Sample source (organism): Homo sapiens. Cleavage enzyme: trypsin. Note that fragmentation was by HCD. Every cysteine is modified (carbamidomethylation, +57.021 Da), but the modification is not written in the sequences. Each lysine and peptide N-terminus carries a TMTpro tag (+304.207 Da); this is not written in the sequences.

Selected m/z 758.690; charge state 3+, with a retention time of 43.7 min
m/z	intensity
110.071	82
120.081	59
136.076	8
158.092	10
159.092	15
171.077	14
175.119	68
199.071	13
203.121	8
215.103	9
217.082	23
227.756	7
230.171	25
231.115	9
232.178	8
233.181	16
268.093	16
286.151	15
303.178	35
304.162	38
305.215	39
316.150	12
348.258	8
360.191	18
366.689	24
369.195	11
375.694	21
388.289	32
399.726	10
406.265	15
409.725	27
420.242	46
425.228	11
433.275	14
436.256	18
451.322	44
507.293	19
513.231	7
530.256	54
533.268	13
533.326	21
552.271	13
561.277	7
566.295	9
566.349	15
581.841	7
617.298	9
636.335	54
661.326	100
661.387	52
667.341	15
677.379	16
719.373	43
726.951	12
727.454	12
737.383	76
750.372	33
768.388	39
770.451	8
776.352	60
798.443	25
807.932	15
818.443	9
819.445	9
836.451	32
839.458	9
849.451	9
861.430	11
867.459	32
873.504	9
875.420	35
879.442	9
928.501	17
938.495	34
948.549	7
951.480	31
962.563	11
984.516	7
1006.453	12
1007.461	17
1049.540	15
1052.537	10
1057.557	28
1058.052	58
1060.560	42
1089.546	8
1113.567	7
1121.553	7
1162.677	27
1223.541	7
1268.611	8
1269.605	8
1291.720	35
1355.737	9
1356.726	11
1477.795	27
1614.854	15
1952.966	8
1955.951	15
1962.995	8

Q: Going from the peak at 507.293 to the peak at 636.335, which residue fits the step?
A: The residue matching the gap of 129.042 is glutamate (E), residue mass 129.043.

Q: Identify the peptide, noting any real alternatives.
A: MAETVDTSEMVN[Deamidated]GATEQR (0.99)

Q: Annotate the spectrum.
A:
y1-NH3	158.092
y1	175.119
y2-NH3	286.151
y2	303.178
whole tag	305.215
internal-TVD	316.150
b1	436.256
b2	507.293
y4	533.268
b3	636.335
y6	661.326
b4-H2O	719.373
b4	737.383
y7	776.352
b5-H2O	818.443
b5-H2O 13C	819.445
b5	836.451
y8	875.420
b6	951.480
y9	1006.453
b7	1052.537
b8-H2O	1121.553
b9	1268.611
b9 13C	1269.605

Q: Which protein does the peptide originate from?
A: Spectrin beta chain, non-erythrocytic 1 (SPTBN1, Q01082), residues 2141 to 2158.

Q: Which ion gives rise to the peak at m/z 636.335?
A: Identity of m/z 636.335: b3 - the first 3 residues (MAE), charge 1+.

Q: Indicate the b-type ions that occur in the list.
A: b1, b2, b3, b4, b5, b6, b7 and b9.

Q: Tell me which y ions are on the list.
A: y1, y2, y4, y6, y7, y8 and y9.